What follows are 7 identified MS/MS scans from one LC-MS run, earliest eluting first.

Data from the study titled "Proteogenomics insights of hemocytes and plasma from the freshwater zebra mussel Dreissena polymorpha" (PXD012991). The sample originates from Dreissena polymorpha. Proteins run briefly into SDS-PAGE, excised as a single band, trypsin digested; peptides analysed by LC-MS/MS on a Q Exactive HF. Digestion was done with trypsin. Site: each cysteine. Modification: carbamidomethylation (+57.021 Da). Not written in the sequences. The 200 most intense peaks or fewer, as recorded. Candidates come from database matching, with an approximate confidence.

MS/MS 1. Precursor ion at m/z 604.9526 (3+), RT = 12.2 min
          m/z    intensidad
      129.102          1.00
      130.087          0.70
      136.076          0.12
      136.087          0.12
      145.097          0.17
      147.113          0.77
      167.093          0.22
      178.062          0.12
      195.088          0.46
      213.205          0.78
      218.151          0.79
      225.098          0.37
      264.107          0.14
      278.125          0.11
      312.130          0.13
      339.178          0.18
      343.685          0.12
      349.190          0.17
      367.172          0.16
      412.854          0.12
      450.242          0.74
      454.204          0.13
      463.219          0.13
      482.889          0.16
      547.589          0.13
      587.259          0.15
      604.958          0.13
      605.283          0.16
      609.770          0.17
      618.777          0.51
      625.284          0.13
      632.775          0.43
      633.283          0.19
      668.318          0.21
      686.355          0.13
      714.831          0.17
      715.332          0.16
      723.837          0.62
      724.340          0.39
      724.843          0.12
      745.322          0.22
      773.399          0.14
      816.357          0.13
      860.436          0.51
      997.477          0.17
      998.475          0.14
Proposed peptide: ATGHSYQAHSSHVTMAK
Probability: 0.99
Annotation: y(1)-H2O (129.102) | y(1)-NH3 (130.087) | Imm-Y (136.076) | a(2) (145.097) | y(1) (147.113) | GH-CO internal (167.093) | GH internal (195.088) | y(2) (218.151) | HS internal (225.098) | HSS internal (312.130) | a(4) (339.178) | y(6) 2+ (343.685) | y(3) (349.190) | b(4) (367.172) | y(4) (450.242) | b(5) (454.204) | y(15) 3+ (547.589) | b(12) 2+ (632.775) | y(6) (686.355) | y(13)-H2O 2+ (714.831) | y(13)-H2O 2+ M+1 (715.332) | y(13) 2+ (723.837) | y(13) 2+ M+1 (724.340) | y(13) 2+ M+2 (724.843) | b(7) (745.322) | y(7) (773.399) | b(8) (816.357) | y(8) (860.436) | y(9) (997.477) | y(9) M+1 (998.475)

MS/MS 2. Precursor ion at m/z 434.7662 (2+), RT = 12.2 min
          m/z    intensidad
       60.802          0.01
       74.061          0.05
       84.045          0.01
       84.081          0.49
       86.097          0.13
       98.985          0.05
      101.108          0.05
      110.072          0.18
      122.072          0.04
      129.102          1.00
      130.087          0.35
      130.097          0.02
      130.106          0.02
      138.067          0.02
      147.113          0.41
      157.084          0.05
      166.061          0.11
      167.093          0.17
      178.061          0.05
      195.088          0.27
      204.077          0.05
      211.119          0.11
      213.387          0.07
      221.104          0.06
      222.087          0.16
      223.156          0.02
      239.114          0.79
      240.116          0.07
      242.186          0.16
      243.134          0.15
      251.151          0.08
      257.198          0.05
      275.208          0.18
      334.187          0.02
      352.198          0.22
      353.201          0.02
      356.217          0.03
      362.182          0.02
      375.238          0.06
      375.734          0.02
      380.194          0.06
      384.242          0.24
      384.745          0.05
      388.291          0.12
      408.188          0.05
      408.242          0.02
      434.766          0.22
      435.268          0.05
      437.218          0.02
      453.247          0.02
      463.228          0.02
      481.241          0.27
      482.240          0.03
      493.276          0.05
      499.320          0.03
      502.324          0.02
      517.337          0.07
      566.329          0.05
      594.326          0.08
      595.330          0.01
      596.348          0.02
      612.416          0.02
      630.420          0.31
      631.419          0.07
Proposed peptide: THLEIKK
Probability: 0.99
Annotation: a(1) (74.061) | Imm-E-H2O (84.045) | Imm-K-NH3 (84.081) | Imm-L/I (86.097) | Imm-K (101.108) | Imm-H (110.072) | y(1)-H2O (129.102) | y(1)-NH3 (130.087) | y(1)-H2O M+1 (130.106) | y(1) (147.113) | a(2) (211.119) | b(2)-H2O (221.104) | HL-CO internal (223.156) | b(2) (239.114) | b(2) M+1 (240.116) | IK internal (242.186) | LE internal (243.134) | HL internal (251.151) | y(2)-H2O (257.198) | y(2) (275.208) | b(3)-H2O (334.187) | b(3) (352.198) | b(3) M+1 (353.201) | LEI internal (356.217) | HLE-H2O internal (362.182) | y(6)-H2O 2+ (375.238) | HLE internal (380.194) | y(6) 2+ (384.242) | y(6) 2+ M+1 (384.745) | y(3) (388.291) | precursor 2+ (434.766) | precursor 2+ M+1 (435.268) | a(4) (453.247) | b(4)-H2O (463.228) | b(4) (481.241) | b(4) M+1 (482.240) | HLEI internal (493.276) | y(4)-H2O (499.320) | y(4) (517.337) | a(5) (566.329) | b(5) (594.326) | b(5) M+1 (595.330) | y(5) (630.420) | y(5) M+1 (631.419)

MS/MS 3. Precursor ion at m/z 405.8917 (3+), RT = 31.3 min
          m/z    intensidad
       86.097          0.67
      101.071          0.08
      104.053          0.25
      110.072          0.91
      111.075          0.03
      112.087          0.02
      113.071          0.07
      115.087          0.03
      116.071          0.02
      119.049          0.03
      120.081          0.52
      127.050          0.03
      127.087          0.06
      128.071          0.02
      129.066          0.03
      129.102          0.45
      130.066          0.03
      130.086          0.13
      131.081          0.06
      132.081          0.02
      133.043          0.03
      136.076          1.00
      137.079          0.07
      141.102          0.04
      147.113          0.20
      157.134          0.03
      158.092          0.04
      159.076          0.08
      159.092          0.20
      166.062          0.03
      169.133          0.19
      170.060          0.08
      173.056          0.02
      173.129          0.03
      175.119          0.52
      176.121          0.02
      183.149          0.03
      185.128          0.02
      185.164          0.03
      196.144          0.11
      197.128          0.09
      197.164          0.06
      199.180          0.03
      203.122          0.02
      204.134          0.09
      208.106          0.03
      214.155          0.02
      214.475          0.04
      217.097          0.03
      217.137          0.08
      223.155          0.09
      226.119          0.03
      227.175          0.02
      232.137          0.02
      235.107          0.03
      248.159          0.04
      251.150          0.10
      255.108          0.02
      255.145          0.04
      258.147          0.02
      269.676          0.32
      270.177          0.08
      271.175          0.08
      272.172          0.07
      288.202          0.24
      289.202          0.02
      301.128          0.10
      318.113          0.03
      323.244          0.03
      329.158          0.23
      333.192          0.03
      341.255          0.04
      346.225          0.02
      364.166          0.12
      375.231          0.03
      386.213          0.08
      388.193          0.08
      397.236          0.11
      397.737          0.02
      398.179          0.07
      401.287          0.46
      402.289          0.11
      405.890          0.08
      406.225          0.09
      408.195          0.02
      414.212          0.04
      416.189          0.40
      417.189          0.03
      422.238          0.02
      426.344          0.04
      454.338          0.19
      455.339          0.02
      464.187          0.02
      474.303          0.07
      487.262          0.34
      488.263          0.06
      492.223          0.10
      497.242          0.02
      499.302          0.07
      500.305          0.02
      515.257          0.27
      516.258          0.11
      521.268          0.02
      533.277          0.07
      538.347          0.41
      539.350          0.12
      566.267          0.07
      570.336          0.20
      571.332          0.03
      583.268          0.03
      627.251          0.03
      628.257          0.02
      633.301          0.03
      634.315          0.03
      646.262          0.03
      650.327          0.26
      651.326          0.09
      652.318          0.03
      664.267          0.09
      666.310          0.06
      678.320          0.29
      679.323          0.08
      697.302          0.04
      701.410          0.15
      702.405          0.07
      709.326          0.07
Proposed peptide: RGDSVYHILR
Probability: 0.99
Annotation: Imm-L/I (86.097) | Imm-H (110.072) | Imm-H M+1 (111.075) | Imm-R-NH3 (112.087) | Imm-Y (136.076) | Imm-Y M+1 (137.079) | y(1)-NH3 (158.092) | GD internal (173.056) | y(1) (175.119) | y(1) M+1 (176.121) | IL-CO internal (199.180) | HI-CO internal (223.155) | IL internal (227.175) | HI internal (251.150) | y(4) 2+ (269.676) | y(4) 2+ M+1 (270.177) | y(2)-NH3 (271.175) | y(2) (288.202) | YH internal (301.128) | b(3) (329.158) | a(4) (388.193) | b(4)-H2O (398.179) | y(3) (401.287) | y(3) M+1 (402.289) | precursor 3+ (405.890) | precursor 3+ M+1 (406.225) | b(7) 2+ (408.195) | YHI internal (414.212) | b(4) (416.189) | b(4) M+1 (417.189) | a(5) (487.262) | a(5) M+1 (488.263) | b(5)-H2O (497.242) | b(5) (515.257) | b(5) M+1 (516.258) | y(4) (538.347) | y(4) M+1 (539.350) | a(6) (650.327) | a(6) M+1 (651.326) | b(6) (678.320) | b(6) M+1 (679.323) | y(5) (701.410)

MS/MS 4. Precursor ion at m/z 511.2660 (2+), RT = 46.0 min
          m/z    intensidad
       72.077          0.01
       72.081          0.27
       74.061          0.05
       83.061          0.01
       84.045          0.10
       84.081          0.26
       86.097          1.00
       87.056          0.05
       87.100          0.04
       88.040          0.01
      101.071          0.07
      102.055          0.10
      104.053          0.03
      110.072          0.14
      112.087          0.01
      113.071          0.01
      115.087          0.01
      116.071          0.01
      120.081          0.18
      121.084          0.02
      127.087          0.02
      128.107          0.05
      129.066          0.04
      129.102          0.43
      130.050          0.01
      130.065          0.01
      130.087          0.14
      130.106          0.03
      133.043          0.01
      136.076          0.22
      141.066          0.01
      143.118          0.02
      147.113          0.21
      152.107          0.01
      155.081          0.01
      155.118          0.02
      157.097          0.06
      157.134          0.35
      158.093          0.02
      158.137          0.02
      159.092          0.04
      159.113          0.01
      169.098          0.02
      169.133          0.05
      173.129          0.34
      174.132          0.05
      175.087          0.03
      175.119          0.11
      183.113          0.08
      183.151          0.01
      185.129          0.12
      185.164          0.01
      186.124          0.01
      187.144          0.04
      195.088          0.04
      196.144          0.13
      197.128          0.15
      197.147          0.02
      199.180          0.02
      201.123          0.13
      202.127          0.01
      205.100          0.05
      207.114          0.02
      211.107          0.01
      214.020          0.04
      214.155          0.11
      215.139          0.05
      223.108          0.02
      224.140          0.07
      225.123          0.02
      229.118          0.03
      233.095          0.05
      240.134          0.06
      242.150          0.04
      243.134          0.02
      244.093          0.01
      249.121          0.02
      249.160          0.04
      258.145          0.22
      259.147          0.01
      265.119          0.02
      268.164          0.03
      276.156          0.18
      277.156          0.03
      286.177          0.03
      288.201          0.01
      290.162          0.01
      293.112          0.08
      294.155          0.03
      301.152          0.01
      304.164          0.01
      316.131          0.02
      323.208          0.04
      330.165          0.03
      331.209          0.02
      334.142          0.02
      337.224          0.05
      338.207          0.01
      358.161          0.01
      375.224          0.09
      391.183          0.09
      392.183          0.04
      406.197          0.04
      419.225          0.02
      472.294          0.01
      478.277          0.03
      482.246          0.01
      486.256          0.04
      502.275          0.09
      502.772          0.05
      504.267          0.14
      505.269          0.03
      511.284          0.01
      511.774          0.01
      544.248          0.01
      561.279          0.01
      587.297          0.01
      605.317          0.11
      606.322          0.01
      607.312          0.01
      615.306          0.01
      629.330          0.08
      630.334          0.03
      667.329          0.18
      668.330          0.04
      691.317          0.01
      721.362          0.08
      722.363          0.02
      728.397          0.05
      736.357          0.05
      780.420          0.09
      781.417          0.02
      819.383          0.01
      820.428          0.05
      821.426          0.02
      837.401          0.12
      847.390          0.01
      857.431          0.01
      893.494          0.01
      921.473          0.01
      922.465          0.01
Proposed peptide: ALTMTLDEK
Probability: 0.99
Annotation: Imm-T (74.061) | Imm-E-H2O (84.045) | Imm-K-NH3 (84.081) | Imm-L/I (86.097) | Imm-L/I M+1 (87.100) | Imm-D (88.040) | Imm-E (102.055) | Imm-M (104.053) | y(1)-H2O (129.102) | y(1)-NH3 (130.087) | y(1) (147.113) | a(2) (157.134) | a(2) M+1 (158.137) | b(2) (185.129) | y(2)-H2O (258.145) | y(2)-H2O M+1 (259.147) | b(3)-H2O (268.164) | y(2) (276.156) | y(2) M+1 (277.156) | b(3) (286.177) | y(5)-H2O 2+ (294.155) | TMT-H2O internal (316.131) | TLD internal (330.165) | TMT internal (334.142) | LDE internal (358.161) | y(3) (391.183) | y(3) M+1 (392.183) | y(4)-H2O (486.256) | y(4) (504.267) | y(4) M+1 (505.269) | y(5) (605.317) | y(5) M+1 (606.322) | y(6) (736.357) | y(7) (837.401)

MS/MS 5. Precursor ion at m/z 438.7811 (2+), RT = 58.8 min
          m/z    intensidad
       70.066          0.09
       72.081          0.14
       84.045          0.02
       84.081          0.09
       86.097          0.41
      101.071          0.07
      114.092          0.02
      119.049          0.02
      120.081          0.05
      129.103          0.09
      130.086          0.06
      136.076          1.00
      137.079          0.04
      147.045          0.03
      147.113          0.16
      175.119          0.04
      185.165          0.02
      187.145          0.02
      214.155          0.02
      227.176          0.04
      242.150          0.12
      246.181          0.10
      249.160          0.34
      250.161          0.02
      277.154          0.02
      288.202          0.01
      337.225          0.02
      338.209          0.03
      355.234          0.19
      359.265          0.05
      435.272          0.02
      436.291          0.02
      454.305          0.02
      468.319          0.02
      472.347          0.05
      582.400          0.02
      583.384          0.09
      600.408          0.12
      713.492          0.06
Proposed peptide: YLQLLVK
Probability: 0.99
Annotation: Imm-V (72.081) | Imm-Q-NH3 (84.045) | Imm-K-NH3 (84.081) | Imm-L/I (86.097) | Imm-Q (101.071) | y(1)-H2O (129.103) | y(1)-NH3 (130.086) | Imm-Y (136.076) | Imm-Y M+1 (137.079) | y(1) (147.113) | LQ-CO internal (214.155) | LL internal (227.176) | LQ internal (242.150) | y(2) (246.181) | a(2) (249.160) | a(2) M+1 (250.161) | b(2) (277.154) | LQL internal (355.234) | y(3) (359.265) | QLLV internal (454.305) | LQLL internal (468.319) | y(4) (472.347) | y(5)-NH3 (583.384) | y(5) (600.408) | y(6) (713.492)

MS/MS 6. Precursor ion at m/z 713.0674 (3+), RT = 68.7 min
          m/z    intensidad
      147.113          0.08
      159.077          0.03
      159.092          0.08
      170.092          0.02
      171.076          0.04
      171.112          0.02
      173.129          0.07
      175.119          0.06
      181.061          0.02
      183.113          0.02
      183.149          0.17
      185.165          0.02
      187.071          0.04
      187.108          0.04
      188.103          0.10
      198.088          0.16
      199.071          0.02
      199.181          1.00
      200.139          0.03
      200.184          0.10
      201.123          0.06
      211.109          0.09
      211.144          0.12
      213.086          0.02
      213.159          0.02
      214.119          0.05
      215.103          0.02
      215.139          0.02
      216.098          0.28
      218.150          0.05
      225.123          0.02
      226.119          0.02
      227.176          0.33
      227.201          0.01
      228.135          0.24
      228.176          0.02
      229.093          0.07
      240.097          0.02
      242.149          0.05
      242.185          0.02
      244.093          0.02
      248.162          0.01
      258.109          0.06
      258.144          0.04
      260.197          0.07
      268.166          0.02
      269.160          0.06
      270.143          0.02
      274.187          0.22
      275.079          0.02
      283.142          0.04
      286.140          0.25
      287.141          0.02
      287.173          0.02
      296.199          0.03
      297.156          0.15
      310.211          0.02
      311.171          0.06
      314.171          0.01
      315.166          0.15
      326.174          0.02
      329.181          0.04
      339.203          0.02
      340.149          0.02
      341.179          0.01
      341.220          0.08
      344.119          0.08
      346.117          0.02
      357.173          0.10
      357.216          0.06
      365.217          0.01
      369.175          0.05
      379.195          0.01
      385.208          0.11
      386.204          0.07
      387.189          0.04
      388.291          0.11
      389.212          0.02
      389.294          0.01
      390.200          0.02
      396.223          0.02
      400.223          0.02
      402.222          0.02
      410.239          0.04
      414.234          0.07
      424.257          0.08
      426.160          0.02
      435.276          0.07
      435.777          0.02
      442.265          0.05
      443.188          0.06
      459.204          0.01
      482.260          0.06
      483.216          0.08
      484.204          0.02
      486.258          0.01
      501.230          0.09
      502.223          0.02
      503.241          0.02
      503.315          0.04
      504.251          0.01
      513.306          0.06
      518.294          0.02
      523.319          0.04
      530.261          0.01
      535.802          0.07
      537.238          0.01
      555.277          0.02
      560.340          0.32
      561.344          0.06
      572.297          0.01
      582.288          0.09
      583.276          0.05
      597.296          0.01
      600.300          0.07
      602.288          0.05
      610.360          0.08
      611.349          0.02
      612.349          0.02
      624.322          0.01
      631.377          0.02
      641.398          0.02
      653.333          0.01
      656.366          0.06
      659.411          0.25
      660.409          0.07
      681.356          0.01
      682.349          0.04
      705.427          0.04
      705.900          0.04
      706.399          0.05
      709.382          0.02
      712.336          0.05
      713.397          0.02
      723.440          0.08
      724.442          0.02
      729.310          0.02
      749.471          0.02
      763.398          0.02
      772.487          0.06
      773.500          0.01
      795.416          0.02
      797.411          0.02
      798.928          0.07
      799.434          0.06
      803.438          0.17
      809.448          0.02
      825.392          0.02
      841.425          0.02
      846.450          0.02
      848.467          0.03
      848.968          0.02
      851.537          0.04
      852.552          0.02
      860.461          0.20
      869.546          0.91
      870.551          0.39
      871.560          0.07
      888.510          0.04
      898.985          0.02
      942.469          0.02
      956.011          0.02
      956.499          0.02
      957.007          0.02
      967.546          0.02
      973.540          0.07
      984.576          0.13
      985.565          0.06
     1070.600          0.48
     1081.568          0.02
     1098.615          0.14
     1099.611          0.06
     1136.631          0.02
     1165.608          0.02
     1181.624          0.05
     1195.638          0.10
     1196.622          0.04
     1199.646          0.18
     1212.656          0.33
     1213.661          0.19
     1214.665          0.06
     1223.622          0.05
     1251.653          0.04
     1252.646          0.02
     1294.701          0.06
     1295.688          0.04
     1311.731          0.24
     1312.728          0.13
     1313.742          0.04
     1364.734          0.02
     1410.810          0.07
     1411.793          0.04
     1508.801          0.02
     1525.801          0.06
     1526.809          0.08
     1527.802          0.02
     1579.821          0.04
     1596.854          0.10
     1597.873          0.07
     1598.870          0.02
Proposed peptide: LINTVADVVNNDPIVGDKLK
Probability: 0.99
Annotation: y(1) (147.113) | AD-CO internal (159.077) | VA internal (171.112) | TV-CO internal (173.129) | TV-H2O internal (183.113) | PI-CO internal (183.149) | IV-CO internal (185.165) | AD internal (187.071) | DV-CO internal (187.108) | NT-CO internal (188.103) | NT-H2O internal (198.088) | a(2) (199.181) | IN-CO internal (200.139) | a(2) M+1 (200.184) | TV internal (201.123) | PI internal (211.144) | DP internal (213.086) | IV internal (213.159) | VN internal (214.119) | DV internal (215.103) | NT internal (216.098) | b(2) (227.176) | IN internal (228.135) | b(2) M+1 (228.176) | NN internal (229.093) | y(2)-H2O (242.185) | y(2) (260.197) | VAD internal (286.140) | VAD internal M+1 (287.141) | NTV-H2O internal (297.156) | PIV internal (310.211) | INT-H2O internal (311.171) | DVV internal (314.171) | NTV internal (315.166) | DPI internal (326.174) | INT internal (329.181) | b(3) (341.220) | NND internal (344.119) | DKL internal (357.216) | VADV internal (385.208) | NTVA internal (386.204) | TVAD internal (387.189) | y(3) (388.291) | y(3) M+1 (389.294) | GDKL internal (414.234) | b(4)-H2O (424.257) | y(8) 2+ (435.276) | y(8) 2+ M+1 (435.777) | b(4) (442.265) | VNND internal (443.188) | PIVGD internal (482.260) | y(4) (503.315) | b(5)-H2O (523.319) | y(5) (560.340) | y(5) M+1 (561.344) | PIVGDK internal (610.360) | y(6)-H2O (641.398) | y(12) 2+ (656.366) | y(6) (659.411) | y(6) M+1 (660.409) | y(13) 2+ (705.900) | y(13) 2+ M+1 (706.399) | b(7)-H2O (709.382) | y(7) (772.487) | y(15) 2+ (798.928) | y(15) 2+ M+1 (799.434) | b(8)-NH3 (809.448) | y(16) 2+ (848.467) | y(16) 2+ M+1 (848.968) | y(8)-H2O (851.537) | y(8) (869.546) | y(8) M+1 (870.551) | y(8) M+2 (871.560) | y(17) 2+ (898.985) | y(18) 2+ (956.011) | y(9)-NH3 (967.546) | y(9) (984.576) | y(10) (1098.615) | y(10) M+1 (1099.611) | y(11)-NH3 (1195.638) | y(11) (1212.656) | y(11) M+1 (1213.661) | y(11) M+2 (1214.665) | y(12)-NH3 (1294.701) | y(12) (1311.731) | y(12) M+1 (1312.728) | y(12) M+2 (1313.742) | y(13) (1410.810) | y(14)-NH3 (1508.801) | y(14) (1525.801) | y(14) M+1 (1526.809) | y(14) M+2 (1527.802) | y(15)-NH3 (1579.821) | y(15) (1596.854)

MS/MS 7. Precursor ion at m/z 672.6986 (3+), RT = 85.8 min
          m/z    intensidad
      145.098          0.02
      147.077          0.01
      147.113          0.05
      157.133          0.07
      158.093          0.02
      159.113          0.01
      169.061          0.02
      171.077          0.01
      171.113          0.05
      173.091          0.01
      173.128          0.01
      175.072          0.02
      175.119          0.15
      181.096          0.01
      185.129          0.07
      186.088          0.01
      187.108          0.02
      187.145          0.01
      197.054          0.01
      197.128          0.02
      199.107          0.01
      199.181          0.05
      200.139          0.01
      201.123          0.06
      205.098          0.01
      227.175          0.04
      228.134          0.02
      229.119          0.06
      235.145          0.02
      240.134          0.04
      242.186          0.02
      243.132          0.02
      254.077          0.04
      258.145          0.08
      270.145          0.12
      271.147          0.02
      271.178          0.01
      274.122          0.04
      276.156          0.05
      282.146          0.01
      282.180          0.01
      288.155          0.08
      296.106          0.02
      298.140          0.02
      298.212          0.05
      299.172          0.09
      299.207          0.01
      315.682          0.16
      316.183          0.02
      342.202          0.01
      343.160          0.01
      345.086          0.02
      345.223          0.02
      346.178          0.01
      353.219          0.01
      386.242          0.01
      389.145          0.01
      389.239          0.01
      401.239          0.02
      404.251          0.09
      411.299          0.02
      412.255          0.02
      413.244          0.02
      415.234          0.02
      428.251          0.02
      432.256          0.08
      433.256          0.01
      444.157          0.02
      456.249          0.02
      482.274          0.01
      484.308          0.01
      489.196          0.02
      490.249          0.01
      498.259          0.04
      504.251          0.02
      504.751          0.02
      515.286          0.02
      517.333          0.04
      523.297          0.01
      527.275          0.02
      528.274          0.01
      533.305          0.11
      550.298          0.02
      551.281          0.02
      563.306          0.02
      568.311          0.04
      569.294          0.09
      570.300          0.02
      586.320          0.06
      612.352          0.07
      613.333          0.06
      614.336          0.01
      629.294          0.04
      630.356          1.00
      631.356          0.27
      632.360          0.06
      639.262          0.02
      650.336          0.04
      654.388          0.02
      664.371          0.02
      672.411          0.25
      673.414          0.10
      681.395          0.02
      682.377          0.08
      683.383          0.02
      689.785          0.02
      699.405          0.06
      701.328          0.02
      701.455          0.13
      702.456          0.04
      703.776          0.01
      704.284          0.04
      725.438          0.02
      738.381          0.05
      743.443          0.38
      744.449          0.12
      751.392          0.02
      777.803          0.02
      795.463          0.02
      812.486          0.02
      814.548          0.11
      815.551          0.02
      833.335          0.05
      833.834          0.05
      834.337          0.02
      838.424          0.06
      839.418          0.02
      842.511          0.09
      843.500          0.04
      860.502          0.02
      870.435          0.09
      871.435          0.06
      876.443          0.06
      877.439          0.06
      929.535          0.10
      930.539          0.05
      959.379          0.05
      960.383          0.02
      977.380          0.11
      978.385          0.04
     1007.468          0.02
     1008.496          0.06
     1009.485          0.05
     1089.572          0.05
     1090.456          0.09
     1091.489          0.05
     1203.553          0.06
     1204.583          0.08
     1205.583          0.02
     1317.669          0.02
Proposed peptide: SSLLNALLDCSVLPTSGIR
Probability: 0.99
Annotation: a(2) (147.077) | AL-CO internal (157.133) | y(1)-NH3 (158.093) | SV-CO internal (159.113) | GI internal (171.113) | SL-CO internal (173.128) | b(2) (175.072) | y(1) (175.119) | PT-H2O internal (181.096) | AL internal (185.129) | NA internal (186.088) | SV internal (187.108) | PT internal (199.107) | LL-CO internal (199.181) | LN-CO internal (200.139) | SL internal (201.123) | LL internal (227.175) | LN internal (228.134) | LD internal (229.119) | SGI-H2O internal (240.134) | SGI internal (258.145) | b(3)-H2O (270.145) | b(3)-H2O M+1 (271.147) | y(2)-NH3 (271.178) | b(3) (288.155) | ALL internal (298.212) | LNA internal (299.172) | y(6) 2+ (315.682) | y(6) 2+ M+1 (316.183) | LLD internal (342.202) | PTSG internal (343.160) | y(3) (345.223) | b(4) (401.239) | LLNA internal (412.255) | y(8)-NH3 2+ (413.244) | y(4)-NH3 (415.234) | SLLN internal (428.251) | y(4) (432.256) | y(4) M+1 (433.256) | b(5)-NH3 (498.259) | b(5) (515.286) | y(5) (533.305) | b(6)-H2O (568.311) | b(6)-NH3 (569.294) | b(6)-NH3 M+1 (570.300) | b(6) (586.320) | y(6)-H2O (612.352) | y(6)-NH3 (613.333) | y(6)-NH3 M+1 (614.336) | y(6) (630.356) | y(6) M+1 (631.356) | y(6) M+2 (632.360) | y(12)-H2O 2+ (650.336) | b(7)-H2O (681.395) | b(7)-NH3 (682.377) | b(7)-NH3 M+1 (683.383) | b(7) (699.405) | y(7)-H2O (725.438) | y(7) (743.443) | y(7) M+1 (744.449) | b(8)-NH3 (795.463) | b(8) (812.486) | y(8) (842.511) | y(9) (929.535) | y(9) M+1 (930.539) | y(10) (1089.572) | y(11) (1204.583) | y(11) M+1 (1205.583) | y(12) (1317.669)